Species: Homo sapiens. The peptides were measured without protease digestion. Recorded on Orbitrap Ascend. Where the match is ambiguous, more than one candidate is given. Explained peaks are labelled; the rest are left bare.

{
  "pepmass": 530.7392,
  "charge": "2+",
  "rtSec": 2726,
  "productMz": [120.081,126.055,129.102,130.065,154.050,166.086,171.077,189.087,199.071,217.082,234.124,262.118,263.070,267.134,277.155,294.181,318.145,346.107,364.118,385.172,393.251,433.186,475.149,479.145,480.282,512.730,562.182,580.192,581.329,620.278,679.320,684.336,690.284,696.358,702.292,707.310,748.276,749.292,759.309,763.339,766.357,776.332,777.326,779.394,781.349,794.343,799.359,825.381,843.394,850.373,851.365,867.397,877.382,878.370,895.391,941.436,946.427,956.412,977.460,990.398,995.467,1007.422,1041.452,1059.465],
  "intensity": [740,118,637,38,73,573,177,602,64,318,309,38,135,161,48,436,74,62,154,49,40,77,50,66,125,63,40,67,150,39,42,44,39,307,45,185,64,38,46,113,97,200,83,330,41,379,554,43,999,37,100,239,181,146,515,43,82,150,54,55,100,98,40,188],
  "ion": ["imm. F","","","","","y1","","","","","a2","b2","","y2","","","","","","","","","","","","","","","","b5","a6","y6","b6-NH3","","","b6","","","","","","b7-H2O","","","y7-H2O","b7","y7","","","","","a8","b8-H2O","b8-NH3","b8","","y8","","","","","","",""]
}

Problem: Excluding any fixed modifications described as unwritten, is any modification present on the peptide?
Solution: No, nothing to report.

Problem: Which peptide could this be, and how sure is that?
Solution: NFDRSSSTF, confident, 99%

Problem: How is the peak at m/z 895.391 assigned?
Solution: For m/z 895.391, the assignment is b8: the first 8 residues (NFDRSSST), charge 1+.

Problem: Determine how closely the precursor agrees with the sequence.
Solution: Theoretical m/z = 530.7383, thus error = +1.6 ppm.